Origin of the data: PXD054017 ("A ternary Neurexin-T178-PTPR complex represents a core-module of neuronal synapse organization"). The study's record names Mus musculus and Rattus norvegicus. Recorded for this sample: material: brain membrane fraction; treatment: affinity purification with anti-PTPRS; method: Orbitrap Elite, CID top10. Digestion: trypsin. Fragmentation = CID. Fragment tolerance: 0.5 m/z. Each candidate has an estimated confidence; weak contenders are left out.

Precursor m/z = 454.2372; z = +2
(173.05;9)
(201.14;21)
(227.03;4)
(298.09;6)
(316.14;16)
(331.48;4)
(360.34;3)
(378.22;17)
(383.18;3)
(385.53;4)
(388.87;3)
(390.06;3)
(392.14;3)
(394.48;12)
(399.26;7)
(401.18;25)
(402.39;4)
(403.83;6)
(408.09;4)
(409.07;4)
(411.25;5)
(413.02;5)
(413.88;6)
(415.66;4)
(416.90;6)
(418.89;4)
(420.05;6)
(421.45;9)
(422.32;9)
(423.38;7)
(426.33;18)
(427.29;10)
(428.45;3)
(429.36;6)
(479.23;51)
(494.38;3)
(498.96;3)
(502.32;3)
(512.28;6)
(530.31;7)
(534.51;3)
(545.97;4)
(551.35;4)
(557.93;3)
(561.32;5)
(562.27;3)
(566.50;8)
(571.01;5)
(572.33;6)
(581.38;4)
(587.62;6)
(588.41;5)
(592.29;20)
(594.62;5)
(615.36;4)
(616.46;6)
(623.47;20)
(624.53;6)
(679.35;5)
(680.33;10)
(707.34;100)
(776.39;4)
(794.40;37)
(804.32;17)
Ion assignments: 378.22 y4; 479.23 y5; 592.29 y6; 707.34 y7; 794.40 y8; 201.14 b2; 316.14 b3; 429.36 b4; 530.31 b5; 776.39 y8-18; 298.09 b3-18; 411.25 b4-18; 512.28 b5-18; 173.05 a2; 502.32 a5
Best match: LSDITGSSK
Match probability: 99%
Intensity explained: 50%; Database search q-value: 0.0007; Observed mass: 906.460 Da